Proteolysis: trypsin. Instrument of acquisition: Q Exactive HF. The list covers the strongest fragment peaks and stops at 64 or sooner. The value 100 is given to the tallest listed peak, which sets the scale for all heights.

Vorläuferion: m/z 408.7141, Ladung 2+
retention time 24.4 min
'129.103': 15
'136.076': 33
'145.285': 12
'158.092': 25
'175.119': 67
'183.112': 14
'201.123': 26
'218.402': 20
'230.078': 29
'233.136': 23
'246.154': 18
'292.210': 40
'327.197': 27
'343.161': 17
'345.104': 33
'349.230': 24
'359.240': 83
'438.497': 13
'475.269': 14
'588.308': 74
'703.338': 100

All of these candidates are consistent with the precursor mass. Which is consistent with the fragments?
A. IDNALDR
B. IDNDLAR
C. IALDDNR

Choice B (IDNDLAR). Number of matched b and y ions: 4 for A, 6 for B and 2 for C.

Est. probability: 90%
Alternatives: LDDQVAR, probability 5%
Matched peaks for the leading candidate: y1-17 at 158.092; y1 at 175.119; a2 at 201.123; int(DN) at 230.078; y2 at 246.154; b3 at 343.161; int(DND) at 345.104; y3 at 359.240; y5 at 588.308; y6 at 703.338